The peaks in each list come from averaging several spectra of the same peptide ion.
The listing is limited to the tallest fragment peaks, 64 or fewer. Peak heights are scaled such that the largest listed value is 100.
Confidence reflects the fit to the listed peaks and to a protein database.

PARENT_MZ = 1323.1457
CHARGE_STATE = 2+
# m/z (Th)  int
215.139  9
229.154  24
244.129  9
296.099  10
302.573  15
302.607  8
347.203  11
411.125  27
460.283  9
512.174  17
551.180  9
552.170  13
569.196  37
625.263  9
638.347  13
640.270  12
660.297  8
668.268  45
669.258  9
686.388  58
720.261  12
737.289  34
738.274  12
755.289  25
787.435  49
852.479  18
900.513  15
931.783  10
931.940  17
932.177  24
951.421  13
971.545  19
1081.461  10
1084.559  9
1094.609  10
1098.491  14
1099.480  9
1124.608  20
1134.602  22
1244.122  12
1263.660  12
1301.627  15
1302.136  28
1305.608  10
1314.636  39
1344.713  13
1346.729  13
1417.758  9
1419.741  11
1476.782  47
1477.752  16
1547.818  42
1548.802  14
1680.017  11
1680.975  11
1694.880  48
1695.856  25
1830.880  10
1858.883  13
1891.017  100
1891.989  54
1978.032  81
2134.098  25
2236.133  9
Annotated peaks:
215.139: internal IT
244.129: internal GVS
296.099: b2
347.203: y3
411.125: b3
460.283: y4
512.174: b4
551.180: b5-H2O
569.196: b5
640.270: a6
668.268: b6
686.388: y6
737.289: b7-H2O
755.289: b7
787.435: y7
900.513: y8
951.421: b9
971.545: y9
1098.491: b10
1099.480: b10 iso1
1134.602: y10
1244.122: y24++
1263.660: y11
1314.636: precursor-NH3++
1344.713: y12-H2O
1419.741: y13
1476.782: y14
1547.818: y15
1548.802: y15 iso1
1694.880: y16
1695.856: y16 iso1
1830.880: a18
1858.883: b18
1891.017: y18
1978.032: y19
2134.098: y21
Candidate: [+43.0058]-DHDTGVSPVFAGGVEYAITPEIATR (99%)
Modified residues: carbamylation on the N-terminus | Elemental formula: C116H177N31O40 | Monoisotopic mass: 2644.2769 Da | Matched intensity: 70% | Order taken from the database: P8-V9, G13-V14, P20-E21, A23-R25

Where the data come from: The analysed material came from Escherichia coli. Ion dissociation was performed by HCD.